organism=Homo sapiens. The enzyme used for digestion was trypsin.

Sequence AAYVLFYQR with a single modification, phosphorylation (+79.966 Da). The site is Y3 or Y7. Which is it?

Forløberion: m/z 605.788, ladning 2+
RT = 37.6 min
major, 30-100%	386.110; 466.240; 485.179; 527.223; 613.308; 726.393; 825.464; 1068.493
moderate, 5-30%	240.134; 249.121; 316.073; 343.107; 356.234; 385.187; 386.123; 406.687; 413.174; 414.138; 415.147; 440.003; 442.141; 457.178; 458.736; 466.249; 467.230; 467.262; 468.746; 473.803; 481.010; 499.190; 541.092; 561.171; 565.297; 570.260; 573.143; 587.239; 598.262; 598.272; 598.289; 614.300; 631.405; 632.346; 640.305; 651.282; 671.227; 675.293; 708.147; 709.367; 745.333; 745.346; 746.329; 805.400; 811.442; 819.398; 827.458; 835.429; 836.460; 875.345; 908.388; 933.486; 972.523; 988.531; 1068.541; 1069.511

Agreement with b(3) at 386.110, y(5) at 726.393 and y(6) at 825.464 is found for Y3 but not for Y7. Modified at Y3: AAY[+79.9663]VLFYQR.

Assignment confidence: 0.99
Fragment annotation: 466.240 = y(3), 613.308 = y(4), 726.393 = y(5), 825.464 = y(6), 1068.493 = y(7), 386.110 = b(3), 485.179 = b(4), 598.262 = b(5), 745.333 = b(6), 908.388 = b(7), 709.367 = y(5)-NH3, 343.107 = int(Y[+79.9663]V), 527.223 = int(AY[+79.9663]VL)